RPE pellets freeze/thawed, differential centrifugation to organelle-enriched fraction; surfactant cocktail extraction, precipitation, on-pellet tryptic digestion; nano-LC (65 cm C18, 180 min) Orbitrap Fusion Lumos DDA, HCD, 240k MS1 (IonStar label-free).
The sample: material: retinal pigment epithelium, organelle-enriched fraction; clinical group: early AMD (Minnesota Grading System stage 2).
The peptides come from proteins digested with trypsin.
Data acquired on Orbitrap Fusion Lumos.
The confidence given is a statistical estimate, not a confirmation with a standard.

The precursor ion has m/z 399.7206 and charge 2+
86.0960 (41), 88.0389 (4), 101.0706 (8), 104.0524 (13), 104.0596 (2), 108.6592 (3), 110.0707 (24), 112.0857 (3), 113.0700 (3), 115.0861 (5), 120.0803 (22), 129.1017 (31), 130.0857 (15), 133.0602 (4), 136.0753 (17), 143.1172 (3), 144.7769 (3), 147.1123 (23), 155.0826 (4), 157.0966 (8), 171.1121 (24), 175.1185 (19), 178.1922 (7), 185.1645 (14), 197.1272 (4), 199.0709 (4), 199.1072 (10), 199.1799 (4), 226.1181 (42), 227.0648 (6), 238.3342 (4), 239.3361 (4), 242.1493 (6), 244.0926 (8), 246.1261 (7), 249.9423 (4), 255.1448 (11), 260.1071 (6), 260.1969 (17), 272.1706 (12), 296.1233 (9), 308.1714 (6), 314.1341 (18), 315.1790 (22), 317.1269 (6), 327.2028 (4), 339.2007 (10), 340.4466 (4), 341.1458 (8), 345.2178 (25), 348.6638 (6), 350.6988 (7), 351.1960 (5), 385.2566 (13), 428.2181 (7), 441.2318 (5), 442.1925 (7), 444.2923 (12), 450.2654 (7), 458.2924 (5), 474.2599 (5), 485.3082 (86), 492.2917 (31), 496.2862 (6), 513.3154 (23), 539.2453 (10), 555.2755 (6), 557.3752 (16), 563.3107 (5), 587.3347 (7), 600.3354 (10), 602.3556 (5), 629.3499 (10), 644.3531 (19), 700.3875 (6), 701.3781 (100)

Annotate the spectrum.
147.1123 = y1 +K, 260.1969 = y2 +L, 485.3082 = y4 +PQ, 600.3354 = y5 +D, 701.3781 = y6 +T, 351.1960 = y6++, 199.1072 = b2 +PT, 314.1341 = b3 +D, 539.2453 = b5 +PQ, 129.1017 = y1-H2O, 130.0857 = y1-NH3, 296.1233 = b3-H2O, 171.1121 = a2, 339.2007 = int(PQL), 341.1458 = int(DPQ), 442.1925 = int(TDPQ), 86.0960 = Imm-L/I, 88.0389 = Imm-D, 101.0706 = Imm-Q

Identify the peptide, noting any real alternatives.
PTDPQLK
Match confidence: good